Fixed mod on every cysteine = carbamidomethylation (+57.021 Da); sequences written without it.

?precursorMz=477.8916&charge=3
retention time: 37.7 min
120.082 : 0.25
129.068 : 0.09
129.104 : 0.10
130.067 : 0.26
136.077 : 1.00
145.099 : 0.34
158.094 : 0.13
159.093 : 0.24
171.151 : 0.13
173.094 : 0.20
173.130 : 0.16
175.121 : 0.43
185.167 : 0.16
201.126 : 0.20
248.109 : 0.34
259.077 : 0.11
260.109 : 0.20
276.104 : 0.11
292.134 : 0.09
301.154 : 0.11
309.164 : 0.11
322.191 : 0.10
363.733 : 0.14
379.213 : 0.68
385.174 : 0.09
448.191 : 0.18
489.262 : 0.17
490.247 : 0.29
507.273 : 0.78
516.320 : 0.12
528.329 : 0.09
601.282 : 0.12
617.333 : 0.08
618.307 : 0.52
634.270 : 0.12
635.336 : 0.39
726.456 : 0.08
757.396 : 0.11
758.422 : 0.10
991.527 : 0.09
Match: TAQM[Oxidation]WYQQGFR
Match confidence: high
Modifications: oxidation on M4; Elemental formula: C64H90N18O18S; Theoretical neutral mass: 1430.6401 Da; Mass error: +9.0 ppm; Backbone bonds with an ion: 9 of 10; Protein match: DNA polymerase lambda (POLL, Q9UGP5); Residues: 348-358; Taxon: Homo sapiens; Precursor neutral mass: 1430.653 Da
Fragment assignments: {"y1": 175.121, "y2": 322.191, "y3": 379.213, "y4": 507.273, "y5": 635.336, "b2": 173.094, "b3": 301.154, "b4": 448.191, "b5": 634.270, "y1-NH3": 158.094, "y4-H2O": 489.262, "y4-NH3": 490.247, "y5-NH3": 618.307, "a2": 145.099, "internal QM[Oxidation]-CO": 248.109, "internal QM[Oxidation]": 276.104, "internal YQ": 292.134, "F immonium": 120.082, "Y immonium": 136.077, "W immonium": 159.093}

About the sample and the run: Organism of origin: Homo sapiens. Digested with trypsin. Fragmented using HCD.